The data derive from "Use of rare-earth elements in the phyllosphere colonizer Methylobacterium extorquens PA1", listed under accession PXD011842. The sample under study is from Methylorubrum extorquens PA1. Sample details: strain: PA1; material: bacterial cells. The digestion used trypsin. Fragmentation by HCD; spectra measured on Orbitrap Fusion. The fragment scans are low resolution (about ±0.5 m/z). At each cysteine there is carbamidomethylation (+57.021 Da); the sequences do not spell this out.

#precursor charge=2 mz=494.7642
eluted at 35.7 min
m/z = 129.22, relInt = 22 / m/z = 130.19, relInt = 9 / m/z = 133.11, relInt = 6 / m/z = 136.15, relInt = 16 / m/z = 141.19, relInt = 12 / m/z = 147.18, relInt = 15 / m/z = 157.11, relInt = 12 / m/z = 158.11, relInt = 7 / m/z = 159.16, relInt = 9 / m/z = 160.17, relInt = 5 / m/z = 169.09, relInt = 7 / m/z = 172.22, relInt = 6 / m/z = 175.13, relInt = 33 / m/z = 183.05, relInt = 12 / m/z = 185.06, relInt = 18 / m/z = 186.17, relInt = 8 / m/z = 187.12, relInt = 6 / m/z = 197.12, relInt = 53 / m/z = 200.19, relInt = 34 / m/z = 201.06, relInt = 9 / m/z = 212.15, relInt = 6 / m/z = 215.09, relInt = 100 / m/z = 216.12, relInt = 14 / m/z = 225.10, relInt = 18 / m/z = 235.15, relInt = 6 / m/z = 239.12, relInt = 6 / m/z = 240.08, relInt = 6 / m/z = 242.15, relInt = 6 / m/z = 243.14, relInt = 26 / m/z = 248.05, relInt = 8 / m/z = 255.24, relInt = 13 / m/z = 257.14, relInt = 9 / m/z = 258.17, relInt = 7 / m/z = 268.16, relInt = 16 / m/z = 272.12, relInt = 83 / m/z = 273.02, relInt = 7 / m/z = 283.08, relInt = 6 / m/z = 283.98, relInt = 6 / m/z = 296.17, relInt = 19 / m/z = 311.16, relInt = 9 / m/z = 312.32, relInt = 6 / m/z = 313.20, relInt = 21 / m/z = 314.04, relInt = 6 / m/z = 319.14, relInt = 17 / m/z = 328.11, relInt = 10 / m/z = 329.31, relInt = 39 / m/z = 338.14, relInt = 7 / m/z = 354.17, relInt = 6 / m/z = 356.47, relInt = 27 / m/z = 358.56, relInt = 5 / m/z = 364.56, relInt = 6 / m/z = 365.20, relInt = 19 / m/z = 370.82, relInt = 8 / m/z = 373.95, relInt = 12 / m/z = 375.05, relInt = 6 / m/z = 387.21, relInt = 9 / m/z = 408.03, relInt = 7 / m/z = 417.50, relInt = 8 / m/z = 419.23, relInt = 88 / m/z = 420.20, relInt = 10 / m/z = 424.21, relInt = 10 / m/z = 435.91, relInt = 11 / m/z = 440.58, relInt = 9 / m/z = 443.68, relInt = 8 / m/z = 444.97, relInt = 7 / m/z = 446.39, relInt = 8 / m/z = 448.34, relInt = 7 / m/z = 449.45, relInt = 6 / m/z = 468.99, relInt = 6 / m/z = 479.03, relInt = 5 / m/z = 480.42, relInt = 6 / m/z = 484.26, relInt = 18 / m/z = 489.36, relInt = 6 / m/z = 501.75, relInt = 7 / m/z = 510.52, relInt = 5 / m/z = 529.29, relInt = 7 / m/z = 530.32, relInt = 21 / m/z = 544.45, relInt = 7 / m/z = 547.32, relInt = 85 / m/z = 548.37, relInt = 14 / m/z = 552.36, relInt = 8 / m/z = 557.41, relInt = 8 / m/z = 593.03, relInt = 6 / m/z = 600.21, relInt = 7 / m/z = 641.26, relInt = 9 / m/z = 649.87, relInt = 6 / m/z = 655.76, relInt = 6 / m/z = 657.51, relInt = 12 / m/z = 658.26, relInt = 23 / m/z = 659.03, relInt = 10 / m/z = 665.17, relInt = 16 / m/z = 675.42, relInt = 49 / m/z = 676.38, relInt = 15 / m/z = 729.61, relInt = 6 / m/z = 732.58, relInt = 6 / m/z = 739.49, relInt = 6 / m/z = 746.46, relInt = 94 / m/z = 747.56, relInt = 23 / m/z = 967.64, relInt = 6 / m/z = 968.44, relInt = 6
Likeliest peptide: ELAQQFPR
How sure: high, 99%
Mods: none
Molecular formula: C44H69N13O13
Precursor mass error: +0.1 ppm
Cleavages seen: 6 of 7
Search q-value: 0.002
From protein: Crp/Fnr family transcriptional regulator (BK022_05920, A0A1S1P8P8)
Order not fixed by the main ion series: E1-L2
Assignments: y1-H2O = 157.11, y1 = 175.13, a2 = 215.09, b2-H2O = 225.10, b2 = 243.14, y2 = 272.12, b3-H2O = 296.17, y5++ = 338.14, y6++ = 373.95, y3 = 419.23, y3 M+1 = 420.20, b4-H2O = 424.21, y4-H2O = 529.29, y4-NH3 = 530.32, y4 = 547.32, y4 M+1 = 548.37, b5-H2O = 552.36, y5 = 675.42, y5 M+1 = 676.38, y6 = 746.46, y6 M+1 = 747.56